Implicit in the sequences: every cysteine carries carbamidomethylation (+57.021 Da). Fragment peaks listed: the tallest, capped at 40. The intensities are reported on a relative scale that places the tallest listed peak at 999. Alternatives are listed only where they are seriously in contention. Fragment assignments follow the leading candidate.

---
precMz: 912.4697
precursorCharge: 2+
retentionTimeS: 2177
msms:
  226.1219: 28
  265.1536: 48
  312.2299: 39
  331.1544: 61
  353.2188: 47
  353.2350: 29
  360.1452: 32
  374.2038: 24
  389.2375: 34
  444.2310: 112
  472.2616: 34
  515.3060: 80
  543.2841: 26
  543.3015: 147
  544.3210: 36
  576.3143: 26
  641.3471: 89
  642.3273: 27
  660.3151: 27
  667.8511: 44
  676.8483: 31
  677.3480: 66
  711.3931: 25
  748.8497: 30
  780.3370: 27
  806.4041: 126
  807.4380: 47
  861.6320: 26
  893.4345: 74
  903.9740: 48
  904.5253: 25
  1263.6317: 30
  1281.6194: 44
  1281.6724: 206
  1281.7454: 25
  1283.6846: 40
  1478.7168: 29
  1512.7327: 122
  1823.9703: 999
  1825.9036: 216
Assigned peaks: y3+ +LEK (389.2375) | y12+ (1281.6194) | y13++ +A (676.8483) | y14+ +C (1512.7327) | y15++ +V (806.4041) | b3+ +VLV (312.2299) | b4+ +C (472.2616) | b5+ +A (543.3015) | y7-H2O+ (807.4380) | y12-H2O+ (1263.6317) | y13-H2O++ (667.8511) | a5+ (515.3060) | precursor-NH3++ (903.9740) | int LVCA (444.2310)
Rank 1: VLVCAPSNSAADHILEK (confidence 0.90)
PTMs: only the fixed ones | Elemental formula: C78H130N22O26S | Theoretical neutral mass: 1822.9247 Da | Share of listed intensity explained: 29% | Bond coverage: 5 of 16 | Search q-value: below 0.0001

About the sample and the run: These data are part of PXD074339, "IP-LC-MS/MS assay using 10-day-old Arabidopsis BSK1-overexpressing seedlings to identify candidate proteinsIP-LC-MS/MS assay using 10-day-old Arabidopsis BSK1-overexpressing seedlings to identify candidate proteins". Organism of origin: Arabidopsis thaliana. Conditions of this sample: material: seedlings; time: 10 days; extract: anti-GFP immunoprecipitation. The peptides result from digestion with trypsin. The peptide ions were fragmented by CID; the mass spectrometer was timsTOF Pro.